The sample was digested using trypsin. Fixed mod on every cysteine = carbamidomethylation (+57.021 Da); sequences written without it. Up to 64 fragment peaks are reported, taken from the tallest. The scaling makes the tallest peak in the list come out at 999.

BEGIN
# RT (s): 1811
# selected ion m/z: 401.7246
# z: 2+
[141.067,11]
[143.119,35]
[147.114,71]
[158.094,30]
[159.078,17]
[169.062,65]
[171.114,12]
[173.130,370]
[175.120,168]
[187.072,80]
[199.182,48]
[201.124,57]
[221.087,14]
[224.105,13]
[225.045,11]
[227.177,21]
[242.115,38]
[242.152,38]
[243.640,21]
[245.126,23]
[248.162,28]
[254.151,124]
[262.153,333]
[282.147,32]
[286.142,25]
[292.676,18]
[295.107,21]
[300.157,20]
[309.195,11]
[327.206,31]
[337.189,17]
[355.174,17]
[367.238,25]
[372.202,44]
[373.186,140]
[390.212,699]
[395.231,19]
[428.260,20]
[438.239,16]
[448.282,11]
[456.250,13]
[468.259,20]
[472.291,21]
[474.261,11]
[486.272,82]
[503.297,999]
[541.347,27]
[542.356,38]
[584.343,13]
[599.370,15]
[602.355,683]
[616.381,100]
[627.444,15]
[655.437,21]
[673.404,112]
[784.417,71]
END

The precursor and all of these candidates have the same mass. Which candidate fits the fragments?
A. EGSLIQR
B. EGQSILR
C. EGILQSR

C, which is EGILQSR. b and y ions that find a matching peak: 4 for A, 4 for B and 8 for C.

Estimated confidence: almost certain
Peak assignments: 503.297 [y(4)]; 390.212 [y(3)]; 262.153 [y(2)]; 175.120 [y(1)]; 373.186 [y(3)-NH3]; 673.404 [y(6)]; 616.381 [y(5)]; 486.272 [y(4)-NH3]; 187.072 [b(2)]; 169.062 [b(2)-H2O]; 199.182 [internal IL-CO]; 372.202 [y(3)-H2O]; 242.152 [internal LQ]; 143.119 [internal GI-CO]; 282.147 [b(3)-H2O]; 158.094 [y(1)-NH3]; 245.126 [y(2)-NH3]; 227.177 [internal IL]; 243.640 [y(4)-NH3 2+]; 300.157 [b(3)]; 395.231 [b(4)-H2O]; 159.078 [a(2)]; 171.114 [internal GI]